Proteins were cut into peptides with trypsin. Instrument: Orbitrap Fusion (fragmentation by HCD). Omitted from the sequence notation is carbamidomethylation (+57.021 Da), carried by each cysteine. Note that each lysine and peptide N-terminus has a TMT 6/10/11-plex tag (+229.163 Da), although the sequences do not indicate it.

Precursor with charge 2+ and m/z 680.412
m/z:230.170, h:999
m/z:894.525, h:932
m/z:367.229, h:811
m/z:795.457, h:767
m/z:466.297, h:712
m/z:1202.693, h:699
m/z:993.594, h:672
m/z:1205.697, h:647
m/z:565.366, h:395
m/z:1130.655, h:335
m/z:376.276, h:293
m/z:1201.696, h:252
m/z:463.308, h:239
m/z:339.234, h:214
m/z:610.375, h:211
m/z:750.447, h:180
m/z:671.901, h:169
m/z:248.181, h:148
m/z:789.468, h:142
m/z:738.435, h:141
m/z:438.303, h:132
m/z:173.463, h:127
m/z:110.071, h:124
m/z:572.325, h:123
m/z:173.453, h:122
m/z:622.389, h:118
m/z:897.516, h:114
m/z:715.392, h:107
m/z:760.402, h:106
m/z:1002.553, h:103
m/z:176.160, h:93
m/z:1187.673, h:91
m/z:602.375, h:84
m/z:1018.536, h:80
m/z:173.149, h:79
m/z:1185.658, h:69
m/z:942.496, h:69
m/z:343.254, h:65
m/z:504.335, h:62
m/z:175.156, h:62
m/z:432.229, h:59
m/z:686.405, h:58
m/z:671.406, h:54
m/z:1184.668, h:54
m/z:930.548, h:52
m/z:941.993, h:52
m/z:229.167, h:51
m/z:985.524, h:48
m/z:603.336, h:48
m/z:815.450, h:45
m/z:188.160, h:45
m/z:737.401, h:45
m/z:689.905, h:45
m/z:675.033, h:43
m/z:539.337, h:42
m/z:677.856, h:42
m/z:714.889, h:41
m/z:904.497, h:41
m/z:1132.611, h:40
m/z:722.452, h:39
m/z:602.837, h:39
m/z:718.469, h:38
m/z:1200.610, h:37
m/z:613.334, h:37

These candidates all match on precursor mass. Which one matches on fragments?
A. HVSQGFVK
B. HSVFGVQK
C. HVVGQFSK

Choose C, HVVGQFSK. The b and y ion matches total 5 for A, 4 for B and 13 for C.

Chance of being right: 0.99
Fragment annotation: 110.071 is imm(H); 230.170 is cleaved tag; 339.234 is a1; 367.229 is b1; 376.276 is y1; 438.303 is a2; 463.308 is y2; 466.297 is b2; 565.366 is b3; 610.375 is y3; 622.389 is b4; 671.406 is precursor-H2O 2+; 671.901 is precursor-NH3 2+; 722.452 is a5; 738.435 is y4; 750.447 is b5; 795.457 is y5; 894.525 is y6; 897.516 is b6; 993.594 is y7